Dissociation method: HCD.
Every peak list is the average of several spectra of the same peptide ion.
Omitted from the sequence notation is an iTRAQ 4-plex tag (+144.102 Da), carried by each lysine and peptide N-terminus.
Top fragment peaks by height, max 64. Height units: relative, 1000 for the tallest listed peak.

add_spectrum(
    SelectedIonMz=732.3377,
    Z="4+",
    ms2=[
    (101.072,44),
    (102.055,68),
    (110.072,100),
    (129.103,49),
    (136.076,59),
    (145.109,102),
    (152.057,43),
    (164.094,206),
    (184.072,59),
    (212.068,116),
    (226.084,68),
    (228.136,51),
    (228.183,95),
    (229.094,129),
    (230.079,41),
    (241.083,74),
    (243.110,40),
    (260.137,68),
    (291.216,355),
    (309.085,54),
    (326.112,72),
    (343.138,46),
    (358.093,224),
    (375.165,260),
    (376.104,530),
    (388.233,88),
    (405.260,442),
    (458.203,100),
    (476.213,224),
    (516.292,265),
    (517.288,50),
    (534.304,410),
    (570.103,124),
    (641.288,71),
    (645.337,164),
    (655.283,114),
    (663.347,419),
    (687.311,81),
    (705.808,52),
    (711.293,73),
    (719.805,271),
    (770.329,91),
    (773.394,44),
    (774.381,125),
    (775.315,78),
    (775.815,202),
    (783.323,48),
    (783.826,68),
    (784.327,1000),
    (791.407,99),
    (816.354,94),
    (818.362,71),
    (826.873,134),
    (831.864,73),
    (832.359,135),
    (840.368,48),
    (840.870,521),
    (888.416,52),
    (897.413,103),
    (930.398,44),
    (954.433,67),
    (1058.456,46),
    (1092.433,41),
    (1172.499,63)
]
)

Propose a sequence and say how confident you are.
DDTPNENQNHEEIINNNQEENK, very high

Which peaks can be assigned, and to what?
[(101.072, "imm Q"), (102.055, "imm E"), (110.072, "imm H"), (145.109, "tag ion"), (228.136, "int. IN"), (229.094, "int. NN"), (243.110, "int. NQ"), (260.137, "b1"), (291.216, "y1"), (343.138, "int. NNN"), (375.165, "b2"), (388.233, "y2-NH3"), (405.260, "y2"), (458.203, "b3-H2O"), (476.213, "b3"), (516.292, "y3-H2O"), (517.288, "y3-H2O 13C"), (534.304, "y3"), (645.337, "y4-H2O"), (655.283, "b10^2"), (663.347, "y4"), (687.311, "b5"), (711.293, "b11-NH3^2"), (719.805, "b11^2"), (773.394, "y5-H2O"), (774.381, "y5-NH3"), (775.315, "b12-H2O^2"), (775.815, "b12-NH3^2"), (784.327, "b12^2"), (791.407, "y5"), (816.354, "b6"), (831.864, "b13-H2O^2"), (832.359, "b13-NH3^2"), (840.870, "b13^2"), (888.416, "y6-NH3"), (897.413, "b14^2"), (930.398, "b7"), (954.433, "b15^2"), (1058.456, "b8"), (1172.499, "b9")]